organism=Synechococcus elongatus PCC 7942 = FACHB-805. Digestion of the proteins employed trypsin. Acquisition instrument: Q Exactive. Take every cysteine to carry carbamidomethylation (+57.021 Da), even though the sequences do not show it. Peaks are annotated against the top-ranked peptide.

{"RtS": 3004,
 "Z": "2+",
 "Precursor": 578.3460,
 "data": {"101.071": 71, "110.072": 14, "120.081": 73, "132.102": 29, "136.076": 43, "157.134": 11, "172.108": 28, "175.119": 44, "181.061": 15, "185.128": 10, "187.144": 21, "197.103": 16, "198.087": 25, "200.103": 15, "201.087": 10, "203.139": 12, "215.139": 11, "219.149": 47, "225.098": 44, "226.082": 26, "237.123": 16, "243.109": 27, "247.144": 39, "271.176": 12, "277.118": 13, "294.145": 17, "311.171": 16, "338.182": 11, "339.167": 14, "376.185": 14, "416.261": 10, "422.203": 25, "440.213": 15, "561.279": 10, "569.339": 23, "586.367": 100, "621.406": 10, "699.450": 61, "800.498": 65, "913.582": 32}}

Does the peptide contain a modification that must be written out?
No modification to report.

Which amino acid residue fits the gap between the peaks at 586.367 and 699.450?
Gap 113.083: leucine or isoleucine (L/I), residue mass 113.084.

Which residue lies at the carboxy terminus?
Arginine [R].

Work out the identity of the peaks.
* 175.119 = y1
* 416.261 = y3
* 586.367 = y5
* 699.450 = y6
* 800.498 = y7
* 913.582 = y8
* 243.109 = b2
* 271.176 = y2-NH3
* 225.098 = b2-H2O
* 226.082 = b2-NH3
* 338.182 = b3-H2O
* 339.167 = b3-NH3
* 440.213 = b4-NH3
* 101.071 = a1
* 569.339 = precursor-H2O^2
* 187.144 = int LT-CO
* 215.139 = int LT

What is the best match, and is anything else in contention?
QNLTLGLQIR
Posterior probability: 99%

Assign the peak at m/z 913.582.
Identity of m/z 913.582: y8 - the last 8 residues (LTLGLQIR), charge 1+.

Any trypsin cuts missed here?
The peptide contains none.

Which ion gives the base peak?
It is y5 at m/z 586.367: the last 5 residues (GLQIR), charge 1+.